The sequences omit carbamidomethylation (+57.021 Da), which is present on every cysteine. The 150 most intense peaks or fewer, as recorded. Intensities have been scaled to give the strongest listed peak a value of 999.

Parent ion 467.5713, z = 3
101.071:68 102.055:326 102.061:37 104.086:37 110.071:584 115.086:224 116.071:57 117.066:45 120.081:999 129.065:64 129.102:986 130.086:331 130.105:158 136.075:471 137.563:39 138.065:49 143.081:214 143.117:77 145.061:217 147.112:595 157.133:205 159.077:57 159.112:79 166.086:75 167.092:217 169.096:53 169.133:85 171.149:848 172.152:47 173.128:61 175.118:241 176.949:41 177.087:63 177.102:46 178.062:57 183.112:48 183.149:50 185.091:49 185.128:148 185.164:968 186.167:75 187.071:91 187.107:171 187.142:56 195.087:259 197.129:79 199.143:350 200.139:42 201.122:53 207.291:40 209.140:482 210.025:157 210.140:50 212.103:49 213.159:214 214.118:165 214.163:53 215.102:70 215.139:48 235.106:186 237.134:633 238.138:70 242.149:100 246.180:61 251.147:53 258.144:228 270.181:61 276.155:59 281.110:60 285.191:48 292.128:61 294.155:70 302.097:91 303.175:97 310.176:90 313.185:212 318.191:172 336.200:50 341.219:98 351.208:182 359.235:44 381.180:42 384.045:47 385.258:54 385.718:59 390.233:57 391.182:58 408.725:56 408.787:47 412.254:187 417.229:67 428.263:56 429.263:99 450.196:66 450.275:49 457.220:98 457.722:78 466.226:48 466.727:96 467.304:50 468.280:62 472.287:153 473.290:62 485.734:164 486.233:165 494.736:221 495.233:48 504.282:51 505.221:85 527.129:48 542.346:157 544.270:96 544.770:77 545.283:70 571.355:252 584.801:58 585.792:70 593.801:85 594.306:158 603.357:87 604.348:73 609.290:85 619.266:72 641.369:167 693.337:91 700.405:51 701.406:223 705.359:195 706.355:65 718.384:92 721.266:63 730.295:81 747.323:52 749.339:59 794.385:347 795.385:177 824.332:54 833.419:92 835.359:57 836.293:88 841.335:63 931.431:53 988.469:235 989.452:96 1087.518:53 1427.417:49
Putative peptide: VVAAAIEQNNDEK, very strong, 99%
Calculated mass: 1399.6943 Da
Mass error: -1.6 ppm
Bonds covered: 10 of 12
Order not fixed by the main ion series: I6-E7
Ion assignments: 147.112 -> y1; 276.155 -> y2; 391.182 -> y3; 505.221 -> y4; 619.266 -> y5; 747.323 -> y6; 989.452 -> y8; 199.143 -> b2; 270.181 -> b3; 341.219 -> b4; 412.254 -> b5; 129.102 -> y1-H2O; 130.086 -> y1-NH3; 258.144 -> y2-H2O; 730.295 -> y6-NH3; 171.149 -> a2; 101.071 -> Q immonium; 102.055 -> E immonium; 130.105 -> y1-H2O iso1; 172.152 -> a2 iso1

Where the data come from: For digestion, trypsin was used. Instrument for these spectra: Q Exactive.